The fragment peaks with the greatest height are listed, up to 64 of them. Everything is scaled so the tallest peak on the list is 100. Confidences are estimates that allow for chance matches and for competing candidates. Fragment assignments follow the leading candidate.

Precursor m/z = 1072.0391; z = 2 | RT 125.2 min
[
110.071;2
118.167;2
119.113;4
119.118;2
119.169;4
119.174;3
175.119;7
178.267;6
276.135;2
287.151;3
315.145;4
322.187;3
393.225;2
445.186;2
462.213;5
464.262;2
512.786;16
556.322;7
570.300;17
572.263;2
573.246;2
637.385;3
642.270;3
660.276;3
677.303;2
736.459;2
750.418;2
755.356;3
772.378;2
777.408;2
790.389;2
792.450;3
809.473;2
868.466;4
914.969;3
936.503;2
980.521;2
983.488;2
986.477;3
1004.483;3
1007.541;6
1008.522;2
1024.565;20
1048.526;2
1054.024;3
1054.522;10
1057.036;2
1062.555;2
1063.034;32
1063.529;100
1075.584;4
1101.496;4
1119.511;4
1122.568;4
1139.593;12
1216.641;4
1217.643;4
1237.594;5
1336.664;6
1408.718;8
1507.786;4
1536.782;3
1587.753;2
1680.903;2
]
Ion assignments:
| m/z | ion |
|---|---|
| 175.119 | y1 |
| 556.322 | y5 |
| 809.473 | y7 |
| 1024.565 | y10 |
| 512.786 | y10(2+) |
| 1139.593 | y11 |
| 570.300 | y11(2+) |
| 777.408 | y15(2+) |
| 914.969 | y17(2+) |
| 315.145 | b2 |
| 462.213 | b3 |
| 677.303 | b5 |
| 790.389 | b6 |
| 1004.483 | b8 |
| 1119.511 | b9 |
| 1587.753 | b14 |
| 792.450 | y7-17 |
| 936.503 | y9-17 |
| 1007.541 | y10-17 |
| 1122.568 | y11-17 |
| 1237.594 | y12-17 |
| 1336.664 | y13-17 |
| 1536.782 | y15-17 |
| 445.186 | b3-17 |
| 572.263 | b4-18 |
| 573.246 | b4-17 |
| 660.276 | b5-17 |
| 772.378 | b6-18 |
| 986.477 | b8-18 |
| 1101.496 | b9-18 |
| 287.151 | a2 |
| 1063.034 | precursor-18(2+) |
| 1063.529 | precursor-17(2+) |
| 276.135 | int(FQ) |
Ranked matches: {"QWFQSIVDDAGSPRPVANR": "high, 99%"}
Modifications: none; Formula: C94H143N29O29; Theoretical neutral mass: 2142.0606 Da; Precursor error: +1.4 ppm; Share of listed intensity explained: 75%; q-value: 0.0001; From protein: Ancillary SecYEG translocon subunit (RHE_CH03109, Q2K5L1); Protein positions: 190-208; Organism: Rhizobium etli; Measured neutral mass: 2142.064 Da

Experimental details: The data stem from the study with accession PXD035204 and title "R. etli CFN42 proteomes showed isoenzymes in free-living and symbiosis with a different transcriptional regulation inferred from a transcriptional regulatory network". The sample was prepared from Rhizobium etli CFN 42. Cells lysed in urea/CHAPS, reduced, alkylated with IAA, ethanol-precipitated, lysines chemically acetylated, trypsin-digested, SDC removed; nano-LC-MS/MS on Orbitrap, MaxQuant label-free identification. Digest: trypsin. These are HCD spectra acquired on LTQ.